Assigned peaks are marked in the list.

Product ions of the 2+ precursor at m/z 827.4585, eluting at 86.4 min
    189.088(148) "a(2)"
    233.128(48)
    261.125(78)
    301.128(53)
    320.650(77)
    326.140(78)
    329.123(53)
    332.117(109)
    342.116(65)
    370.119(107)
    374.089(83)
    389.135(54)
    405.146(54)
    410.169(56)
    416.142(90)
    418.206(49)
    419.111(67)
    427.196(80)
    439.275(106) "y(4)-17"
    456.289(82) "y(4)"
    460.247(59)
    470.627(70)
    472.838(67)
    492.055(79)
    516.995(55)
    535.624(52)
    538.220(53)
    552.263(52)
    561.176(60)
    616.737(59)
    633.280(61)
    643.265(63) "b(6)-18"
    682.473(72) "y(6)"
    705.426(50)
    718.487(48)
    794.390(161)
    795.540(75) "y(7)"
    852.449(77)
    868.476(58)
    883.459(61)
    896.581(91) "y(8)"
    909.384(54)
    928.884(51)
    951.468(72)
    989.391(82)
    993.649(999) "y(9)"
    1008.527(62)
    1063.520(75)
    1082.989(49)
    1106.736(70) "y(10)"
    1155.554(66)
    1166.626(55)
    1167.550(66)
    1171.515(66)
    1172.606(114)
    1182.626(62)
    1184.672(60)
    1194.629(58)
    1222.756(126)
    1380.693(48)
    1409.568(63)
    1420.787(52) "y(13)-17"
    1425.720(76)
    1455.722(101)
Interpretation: SEN[Deamidated]TDIPTLLIPAIR (about even, 50%)

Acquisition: Taxon: Rattus norvegicus. Protease for the digest: trypsin. Instrument = impact II.